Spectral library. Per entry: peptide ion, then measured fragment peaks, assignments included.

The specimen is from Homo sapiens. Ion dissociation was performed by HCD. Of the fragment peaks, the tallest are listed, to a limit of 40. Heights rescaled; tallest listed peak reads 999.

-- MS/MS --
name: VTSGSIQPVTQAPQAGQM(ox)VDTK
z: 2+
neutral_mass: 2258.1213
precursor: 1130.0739
mz	I(rel)	ion
201.123	109	b(2)
248.160	77	y(2)
327.166	83	b(4)-H2O
345.178	96	b(4)
363.189	103	y(3)
414.199	166	b(5)-H2O
428.218	111
432.210	204	b(5)
446.226	96
455.230	79
473.238	113
497.277	93
517.303	102
527.280	214	b(6)-H2O
545.293	244	b(6)
562.318	130
574.279	116
655.339	122	b(7)-H2O
673.351	365	b(7)
793.895	196	y(15)++
794.385	230	y(7)
848.940	95
865.424	98	y(8)
1026.515	165	y(10)-CH4SO
1090.517	728	y(10)
1161.554	324	y(11)
1162.599	104
1169.610	124	b(12)
1289.616	142	y(12)
1326.722	85
1390.666	328	y(13)
1391.735	134
1522.791	178	b(16)
1569.841	82
1586.451	105
1586.780	999	y(15)
1588.874	122
1697.901	129
1714.880	134
1715.943	138
ID confidence: almost certain, 99%